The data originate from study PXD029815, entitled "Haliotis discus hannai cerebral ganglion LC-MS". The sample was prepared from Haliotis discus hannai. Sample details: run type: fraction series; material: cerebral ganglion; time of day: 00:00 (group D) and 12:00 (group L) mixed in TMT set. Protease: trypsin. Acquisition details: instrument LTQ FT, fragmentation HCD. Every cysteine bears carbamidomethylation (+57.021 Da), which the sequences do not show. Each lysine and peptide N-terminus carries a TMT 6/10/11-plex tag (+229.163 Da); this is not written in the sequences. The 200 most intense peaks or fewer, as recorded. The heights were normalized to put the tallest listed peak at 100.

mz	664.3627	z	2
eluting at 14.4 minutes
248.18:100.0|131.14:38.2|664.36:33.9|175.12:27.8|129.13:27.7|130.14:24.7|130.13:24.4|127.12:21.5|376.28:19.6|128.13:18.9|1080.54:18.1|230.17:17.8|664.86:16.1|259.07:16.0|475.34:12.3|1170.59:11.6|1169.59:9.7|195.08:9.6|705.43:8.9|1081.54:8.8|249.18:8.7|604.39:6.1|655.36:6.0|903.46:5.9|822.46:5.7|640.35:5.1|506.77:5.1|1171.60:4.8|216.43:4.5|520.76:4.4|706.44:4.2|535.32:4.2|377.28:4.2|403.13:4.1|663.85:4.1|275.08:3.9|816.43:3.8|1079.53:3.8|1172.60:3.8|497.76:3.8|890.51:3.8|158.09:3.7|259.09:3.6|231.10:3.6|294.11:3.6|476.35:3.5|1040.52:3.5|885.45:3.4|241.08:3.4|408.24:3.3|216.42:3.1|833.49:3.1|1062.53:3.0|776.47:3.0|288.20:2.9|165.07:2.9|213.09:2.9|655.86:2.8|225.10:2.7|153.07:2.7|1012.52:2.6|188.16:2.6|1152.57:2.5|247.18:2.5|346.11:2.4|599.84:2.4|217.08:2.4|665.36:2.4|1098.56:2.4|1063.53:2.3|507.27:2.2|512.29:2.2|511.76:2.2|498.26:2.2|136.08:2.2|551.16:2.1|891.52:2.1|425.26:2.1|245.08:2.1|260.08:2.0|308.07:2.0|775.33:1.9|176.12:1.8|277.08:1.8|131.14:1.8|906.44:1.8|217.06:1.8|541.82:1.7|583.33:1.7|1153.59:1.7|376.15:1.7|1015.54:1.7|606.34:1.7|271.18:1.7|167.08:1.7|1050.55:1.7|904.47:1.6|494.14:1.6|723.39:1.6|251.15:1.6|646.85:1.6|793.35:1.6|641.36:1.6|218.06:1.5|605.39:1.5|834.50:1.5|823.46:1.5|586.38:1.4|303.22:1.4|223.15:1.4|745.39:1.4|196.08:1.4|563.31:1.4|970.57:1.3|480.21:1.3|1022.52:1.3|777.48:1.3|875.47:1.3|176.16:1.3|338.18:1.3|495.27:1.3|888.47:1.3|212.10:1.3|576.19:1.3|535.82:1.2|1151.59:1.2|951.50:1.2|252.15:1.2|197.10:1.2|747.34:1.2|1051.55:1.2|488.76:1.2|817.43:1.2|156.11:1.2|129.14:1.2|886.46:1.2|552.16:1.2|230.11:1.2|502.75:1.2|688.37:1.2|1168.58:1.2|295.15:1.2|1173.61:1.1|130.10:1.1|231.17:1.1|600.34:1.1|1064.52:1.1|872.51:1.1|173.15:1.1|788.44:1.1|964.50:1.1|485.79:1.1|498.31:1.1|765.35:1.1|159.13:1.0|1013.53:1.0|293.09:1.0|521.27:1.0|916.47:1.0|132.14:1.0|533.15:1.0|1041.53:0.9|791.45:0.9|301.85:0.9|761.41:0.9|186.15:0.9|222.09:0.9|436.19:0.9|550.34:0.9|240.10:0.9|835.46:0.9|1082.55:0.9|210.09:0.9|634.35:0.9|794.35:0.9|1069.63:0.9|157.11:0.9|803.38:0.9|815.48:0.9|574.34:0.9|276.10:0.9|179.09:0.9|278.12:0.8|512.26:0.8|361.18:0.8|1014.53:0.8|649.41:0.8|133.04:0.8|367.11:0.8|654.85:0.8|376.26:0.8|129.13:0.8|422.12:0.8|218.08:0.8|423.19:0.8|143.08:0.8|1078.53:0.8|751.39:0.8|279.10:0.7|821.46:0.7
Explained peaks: 127.12 (reporter ion), 128.13 (reporter ion), 129.13 (reporter ion), 129.13 (reporter ion), 129.14 (reporter ion), 130.13 (reporter ion), 130.14 (reporter ion), 131.14 (reporter ion), 131.14 (reporter ion), 132.14 (reporter ion isotope), 157.11 (y(1)-H2O), 158.09 (y(1)-NH3), 175.12 (y(1)), 176.12 (y(1) isotope), 230.17 (whole tag), 231.17 (whole tag isotope), 271.18 (y(2)-NH3), 288.20 (y(2)), 408.24 (y(3)-NH3), 425.26 (y(3)), 495.27 (y(4)-NH3), 511.76 (b(8)-H2O^2), 512.26 (b(8)-H2O^2 isotope), 512.29 (y(4)), 520.76 (b(8)^2), 521.27 (b(8)^2 isotope), 583.33 (y(5)), 640.35 (y(6)), 641.36 (y(6) isotope), 655.36 (p-H2O^2), 655.86 (p-H2O^2 isotope), 664.36 (p^2), 664.86 (p^2 isotope), 665.36 (p^2 2nd isotope), 688.37 (b(4)), 723.39 (y(7)-H2O), 745.39 (b(5)), 788.44 (a(6)), 816.43 (b(6)), 817.43 (b(6) isotope), 822.46 (y(8)-H2O), 823.46 (y(8)-H2O isotope), 875.47 (a(7)), 885.45 (b(7)-H2O), 886.46 (b(7)-H2O isotope), 903.46 (b(7)), 904.47 (b(7) isotope), 951.50 (y(9)-H2O), 1012.52 (a(8)), 1013.53 (a(8) isotope), 1014.53 (a(8) 2nd isotope), 1022.52 (b(8)-H2O), 1040.52 (b(8)), 1041.53 (b(8) isotope)
Putative peptide: EEVTGASHIR
Match probability: 0.99
Lower-ranked matches: none
Mods: only the fixed ones
Chemical formula: C53[13C]4H95N16[15N]O19
From protein: Hemocyanin type 1 (A0A7R6RYX0)
Location: 1267-1276
Neutral mass: 1326.711 Da